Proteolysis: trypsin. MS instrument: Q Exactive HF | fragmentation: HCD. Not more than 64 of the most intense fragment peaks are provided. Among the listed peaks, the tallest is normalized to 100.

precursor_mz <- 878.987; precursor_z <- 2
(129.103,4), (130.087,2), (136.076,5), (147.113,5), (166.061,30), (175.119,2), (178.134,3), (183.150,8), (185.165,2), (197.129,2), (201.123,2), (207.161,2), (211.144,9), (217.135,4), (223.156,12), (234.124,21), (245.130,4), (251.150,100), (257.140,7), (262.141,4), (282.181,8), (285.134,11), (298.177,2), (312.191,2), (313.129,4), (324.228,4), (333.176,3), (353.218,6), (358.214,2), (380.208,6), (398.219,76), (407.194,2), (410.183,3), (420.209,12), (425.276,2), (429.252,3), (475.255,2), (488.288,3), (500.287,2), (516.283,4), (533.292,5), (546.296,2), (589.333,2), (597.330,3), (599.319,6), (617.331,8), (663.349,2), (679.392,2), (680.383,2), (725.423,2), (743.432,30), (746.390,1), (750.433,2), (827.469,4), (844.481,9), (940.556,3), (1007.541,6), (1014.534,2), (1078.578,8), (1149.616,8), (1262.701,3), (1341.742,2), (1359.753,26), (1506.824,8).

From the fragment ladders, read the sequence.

With a charge of 2+, the precursor at m/z 878.987 amounts to 1755.959 Da as a neutral molecule.

Stepping through the y ions from the C-terminus, beginning from water plus a proton (19.018):
y1 147.113: +128.095 = K
y2 262.141: +115.028 = D
y3 333.176: +71.035 = A
y4 420.209: +87.033 = S
y5 533.292: +113.083 = L/I
y7 743.432: +210.140 = a gap that fits L/I + P (order open)
y8 844.481: +101.049 = T
y9 1007.541: +163.060 = Y
y10 1078.578: +71.037 = A
y11 1149.616: +71.038 = A
y12 1262.701: +113.085 = L/I
y13 1359.753: +97.052 = P
y14 1506.824: +147.071 = F
From the last y ion to the whole peptide (MH+): 250.14 = a gap that fits H + L/I (order open)

Series: b; read from: N-terminus; start: a proton (1.007):
b2 251.150: +250.143 = a gap that fits H + L/I (order open)
b3 398.219: +147.069 = F
b ion 679.392: +281.173 = an unassigned stretch
b ion 750.433: +71.041 = A
b ion 1014.534: +264.101 = a gap that fits T + Y (order open)

Together the steps give <250.143>FPLAAYT<210.140>LSADK, with each open stretch written as its mass. Mass does not tell L from I, so L stands for either.

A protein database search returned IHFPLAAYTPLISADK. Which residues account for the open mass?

Gap 250.143 -> IH (250.143)
Gap 210.140 -> PL (210.137)
Calculated mass 1755.956 Da; observed 1755.959 Da.

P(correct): 99%
Peak assignments:
251.150 b2
398.219 b3
743.432 y7
1359.753 y13
420.209 y4
223.156 a2
285.134 HF internal
844.481 y8
211.144 PL internal
1506.824 y14
617.331 PLAAYT internal
183.150 PL-CO internal
282.181 PLA internal
1149.616 y11
1078.578 y10
257.140 HF-CO internal
353.218 PLAA internal
380.208 b3-H2O
1007.541 y9
136.076 immonium Y
533.292 y5
147.113 y1
217.135 FP-CO internal
262.141 y2
516.283 PLAAY internal
245.130 FP internal
129.103 y1-H2O
324.228 PLI internal
429.252 FPLA internal
1262.701 y12
333.176 y3
130.087 y1-NH3
750.433 b7
1341.742 y13-H2O
358.214 FPL internal
680.383 y13 2+
679.392 b6
407.194 AAYT internal
725.423 y7-H2O
201.123 IS internal
312.191 TPL internal
1014.534 b9
475.255 YTPL internal
425.276 TPLI internal